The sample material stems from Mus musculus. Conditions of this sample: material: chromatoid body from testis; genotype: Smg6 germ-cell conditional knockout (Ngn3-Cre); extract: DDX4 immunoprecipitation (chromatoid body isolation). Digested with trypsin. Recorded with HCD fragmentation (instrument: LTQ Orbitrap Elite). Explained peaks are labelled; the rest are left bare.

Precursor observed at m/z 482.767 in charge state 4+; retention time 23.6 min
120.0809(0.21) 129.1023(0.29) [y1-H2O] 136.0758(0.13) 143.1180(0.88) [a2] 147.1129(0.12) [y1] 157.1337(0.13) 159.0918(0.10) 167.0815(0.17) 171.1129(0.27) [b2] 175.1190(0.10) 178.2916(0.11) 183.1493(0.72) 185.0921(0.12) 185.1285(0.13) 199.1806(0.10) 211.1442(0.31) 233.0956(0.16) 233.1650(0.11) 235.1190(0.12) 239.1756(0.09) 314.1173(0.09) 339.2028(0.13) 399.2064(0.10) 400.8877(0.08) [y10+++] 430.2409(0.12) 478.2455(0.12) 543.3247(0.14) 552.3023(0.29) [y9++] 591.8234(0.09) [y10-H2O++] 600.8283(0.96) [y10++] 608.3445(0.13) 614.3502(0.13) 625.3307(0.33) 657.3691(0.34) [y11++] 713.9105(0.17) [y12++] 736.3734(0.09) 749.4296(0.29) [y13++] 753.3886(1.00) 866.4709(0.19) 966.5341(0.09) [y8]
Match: GLEMALLPHLQDHNLVK
Assignment confidence: 0.99
Share of listed intensity explained: 42%
Species: Mus musculus
Observed mass: 1927.039 Da